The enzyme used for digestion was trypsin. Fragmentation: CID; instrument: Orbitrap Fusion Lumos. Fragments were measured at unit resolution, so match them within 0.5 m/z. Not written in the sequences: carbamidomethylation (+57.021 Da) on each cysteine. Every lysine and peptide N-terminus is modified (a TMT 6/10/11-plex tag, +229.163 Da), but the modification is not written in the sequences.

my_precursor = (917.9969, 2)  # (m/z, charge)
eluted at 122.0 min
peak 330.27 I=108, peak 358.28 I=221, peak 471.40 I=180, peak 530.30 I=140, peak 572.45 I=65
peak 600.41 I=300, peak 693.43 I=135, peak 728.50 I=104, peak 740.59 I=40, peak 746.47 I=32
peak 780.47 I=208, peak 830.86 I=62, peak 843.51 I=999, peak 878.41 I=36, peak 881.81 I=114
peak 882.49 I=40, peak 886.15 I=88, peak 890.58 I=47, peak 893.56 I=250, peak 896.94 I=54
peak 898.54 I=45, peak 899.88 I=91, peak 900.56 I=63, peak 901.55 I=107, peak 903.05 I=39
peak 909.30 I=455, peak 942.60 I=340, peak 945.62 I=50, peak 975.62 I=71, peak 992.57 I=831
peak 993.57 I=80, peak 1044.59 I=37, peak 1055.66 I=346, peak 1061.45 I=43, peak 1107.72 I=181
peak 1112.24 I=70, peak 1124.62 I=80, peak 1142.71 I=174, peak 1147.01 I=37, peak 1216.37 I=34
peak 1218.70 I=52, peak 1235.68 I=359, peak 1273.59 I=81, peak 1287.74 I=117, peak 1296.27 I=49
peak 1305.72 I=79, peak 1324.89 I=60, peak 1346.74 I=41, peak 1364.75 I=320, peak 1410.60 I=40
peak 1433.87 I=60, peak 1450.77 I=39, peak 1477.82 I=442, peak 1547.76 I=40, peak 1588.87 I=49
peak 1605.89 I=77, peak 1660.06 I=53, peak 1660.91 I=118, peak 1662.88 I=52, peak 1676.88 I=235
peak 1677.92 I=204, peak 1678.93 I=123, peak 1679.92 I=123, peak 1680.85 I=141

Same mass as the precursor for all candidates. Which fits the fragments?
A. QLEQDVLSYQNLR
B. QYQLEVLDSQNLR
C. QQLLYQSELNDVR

A
Looking at matched b and y ions, we get 21 for A, 8 for B and 3 for C.

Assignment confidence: very strong, 99%
Annotation: y(4) = 530.30 | y(5) +Y = 693.43 | y(6) +S = 780.47 | y(7) +L = 893.56 | y(8) +V = 992.57 | y(9) +D = 1107.72 | y(10) +Q = 1235.68 | y(11) +E = 1364.75 | y(12) +L = 1477.82 | b(1) +Q = 358.28 | b(2) +L = 471.40 | b(3) +E = 600.41 | b(4) +Q = 728.50 | b(5) +D = 843.51 | b(6) +V = 942.60 | b(7) +L = 1055.66 | b(8) +S = 1142.71 | b(9) +Y = 1305.72 | b(10) +Q = 1433.87 | b(11) +N = 1547.76 | b(12) +L = 1660.91 | y(8)-NH3 = 975.62 | y(10)-NH3 = 1218.70 | y(11)-H2O = 1346.74 | b(8)-H2O = 1124.62 | b(9)-H2O = 1287.74 | a(1) = 330.27 | a(3) = 572.45 | precursor-H2O++ = 909.30 | y(8) isotope = 993.57